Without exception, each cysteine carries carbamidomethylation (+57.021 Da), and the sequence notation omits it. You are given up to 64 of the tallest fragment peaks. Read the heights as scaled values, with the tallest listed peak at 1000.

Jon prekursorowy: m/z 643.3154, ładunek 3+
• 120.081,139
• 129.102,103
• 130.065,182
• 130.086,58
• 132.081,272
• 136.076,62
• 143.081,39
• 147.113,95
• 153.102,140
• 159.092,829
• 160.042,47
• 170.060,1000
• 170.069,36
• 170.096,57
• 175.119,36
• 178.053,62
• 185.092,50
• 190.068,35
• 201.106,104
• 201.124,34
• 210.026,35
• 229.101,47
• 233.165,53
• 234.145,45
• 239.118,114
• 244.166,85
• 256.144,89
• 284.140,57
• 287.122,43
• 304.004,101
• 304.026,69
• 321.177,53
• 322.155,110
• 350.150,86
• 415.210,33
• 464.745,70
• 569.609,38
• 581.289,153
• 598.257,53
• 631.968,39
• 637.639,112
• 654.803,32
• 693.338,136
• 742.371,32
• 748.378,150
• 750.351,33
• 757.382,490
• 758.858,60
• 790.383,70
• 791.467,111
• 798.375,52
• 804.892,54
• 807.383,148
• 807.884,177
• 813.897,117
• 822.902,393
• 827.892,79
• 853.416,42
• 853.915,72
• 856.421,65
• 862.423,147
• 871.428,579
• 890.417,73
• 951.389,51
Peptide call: WPMGGSGVVEVPFLLSSK, carrying a calcium ion in place of two protons (+37.947 Da) at an undetermined site
Assignment confidence: 40%
Could also be: n/a
Peak assignments: 120.08 = F immonium, 129.10 = y1-H2O, 130.09 = y1-NH3, 147.11 = y1, 159.09 = W immonium, 201.11 = int. PM-CO, 201.12 = int. LS, 229.10 = int. PM, 234.15 = y2, 256.14 = a2, 284.14 = b2, 321.18 = y3, 581.29 = y17³⁺, 637.64 = precursor-NH3³⁺, 748.38 = y15-H2O²⁺, 757.38 = y15²⁺, 791.47 = y7, 813.90 = y16-H2O²⁺, 822.90 = y16²⁺, 862.42 = y17-H2O²⁺

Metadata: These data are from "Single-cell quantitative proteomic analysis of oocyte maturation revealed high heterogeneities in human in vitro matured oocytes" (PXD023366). The biological material was derived from Homo sapiens. Single-cell label-free proteomics compared human oocytes at the germinal vesicle (immature) stage with metaphase II oocytes matured in vitro or in vivo, to describe protein changes during maturation and heterogeneity of in vitro matured oocytes. Several oocytes were often taken from the same donor. Conditions of this sample: material: oocyte (single cell); time: germinal vesicle stage; treatment: none (immature). Digest: trypsin. Fragmentation by HCD; spectra measured on Q Exactive HF.